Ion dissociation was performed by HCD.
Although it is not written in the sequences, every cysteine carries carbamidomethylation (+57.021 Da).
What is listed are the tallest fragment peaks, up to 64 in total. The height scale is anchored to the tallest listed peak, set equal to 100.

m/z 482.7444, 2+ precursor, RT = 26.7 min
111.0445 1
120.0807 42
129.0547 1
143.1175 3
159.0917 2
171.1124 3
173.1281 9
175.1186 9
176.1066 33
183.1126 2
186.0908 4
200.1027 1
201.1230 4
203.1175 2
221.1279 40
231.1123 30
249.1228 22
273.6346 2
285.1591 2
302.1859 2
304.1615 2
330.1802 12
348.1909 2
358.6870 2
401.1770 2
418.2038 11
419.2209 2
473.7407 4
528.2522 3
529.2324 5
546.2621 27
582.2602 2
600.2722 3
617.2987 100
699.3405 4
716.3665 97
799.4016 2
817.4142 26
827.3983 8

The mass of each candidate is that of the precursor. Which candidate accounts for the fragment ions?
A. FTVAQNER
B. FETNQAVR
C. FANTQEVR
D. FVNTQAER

A, namely FTVAQNER.

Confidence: 99%
Fragment assignments:
m/z 617.2987: y5+
m/z 716.3665: y6+
m/z 120.0807: imm F
m/z 221.1279: a2+
m/z 231.1123: b2-H2O+
m/z 546.2621: y4+
m/z 817.4142: y7+
m/z 249.1228: b2+
m/z 330.1802: b3-H2O+
m/z 418.2038: y3+
m/z 175.1186: y1+
m/z 173.1281: TV-CO internal
m/z 529.2324: y4-NH3+
m/z 201.1230: TV internal
m/z 473.7407: parent-H2O++
m/z 699.3405: y6-NH3+
m/z 528.2522: y4-H2O+
m/z 600.2722: y5-NH3+
m/z 171.1124: VA internal
m/z 143.1175: VA-CO internal
m/z 183.1126: TV-H2O internal
m/z 799.4016: y7-H2O+
m/z 401.1770: y3-NH3+
m/z 358.6870: y6++
m/z 304.1615: y2+
m/z 348.1909: b3+
m/z 273.6346: y4++
m/z 200.1027: AQ internal